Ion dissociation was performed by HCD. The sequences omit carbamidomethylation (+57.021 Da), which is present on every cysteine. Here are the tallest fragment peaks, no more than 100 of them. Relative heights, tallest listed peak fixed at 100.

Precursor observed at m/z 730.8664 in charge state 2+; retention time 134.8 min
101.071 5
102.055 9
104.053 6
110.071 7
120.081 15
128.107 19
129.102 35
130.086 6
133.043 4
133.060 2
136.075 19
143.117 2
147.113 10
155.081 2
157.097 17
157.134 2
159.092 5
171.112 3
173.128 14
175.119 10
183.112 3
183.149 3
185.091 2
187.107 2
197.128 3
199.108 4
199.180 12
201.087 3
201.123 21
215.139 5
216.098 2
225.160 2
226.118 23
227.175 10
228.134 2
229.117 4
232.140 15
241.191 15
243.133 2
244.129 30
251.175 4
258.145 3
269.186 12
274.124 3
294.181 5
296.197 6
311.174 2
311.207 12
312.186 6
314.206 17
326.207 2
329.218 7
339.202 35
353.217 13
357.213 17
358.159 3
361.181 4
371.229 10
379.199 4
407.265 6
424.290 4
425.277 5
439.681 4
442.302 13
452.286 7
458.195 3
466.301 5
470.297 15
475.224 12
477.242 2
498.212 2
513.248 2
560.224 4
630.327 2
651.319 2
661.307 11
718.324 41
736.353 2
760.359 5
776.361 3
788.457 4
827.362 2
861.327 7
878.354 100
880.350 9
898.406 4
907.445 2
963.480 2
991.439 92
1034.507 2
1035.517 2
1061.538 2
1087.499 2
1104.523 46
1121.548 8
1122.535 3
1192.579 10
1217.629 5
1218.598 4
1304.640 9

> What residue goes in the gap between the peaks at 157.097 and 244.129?
Peak-to-peak difference 87.032; matches serine (S), residue mass 87.032.

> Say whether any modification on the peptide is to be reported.
No modifications to list.

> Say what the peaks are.
ion	m/z
y1 +R	175.119
y2 +G	232.140
y3 +E	361.181
y4 +N	475.224
y5 +W	661.307
y6 +G	718.324
y7 +C	878.354
y7++	439.681
y8 +I	991.439
y9 +L	1104.523
y11 +SL	1304.640
b2 +GV	157.097
b3 +S	244.129
b4 +L	357.213
b5 +L	470.297
y4-NH3	458.195
y7-NH3	861.327
y9-NH3	1087.499
b3-H2O	226.118
b4-H2O	339.202
b5-H2O	452.286
a2	129.102
a4	329.218
a5	442.302
int SL-CO	173.128
int SL-H2O	183.112
int VS	187.107
int LL-CO	199.180
int SL	201.123
int LL	227.175
int IC	274.124
int SLL-H2O	296.197
int SLL	314.206
imm(E)	102.055
imm(C(cam))	133.043
imm(W)	159.092

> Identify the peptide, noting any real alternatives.
1) GVSLLICGWNEGR [0.99]

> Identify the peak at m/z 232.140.
The ion y2 accounts for m/z 232.140: the last 2 residues (GR), charge 1+.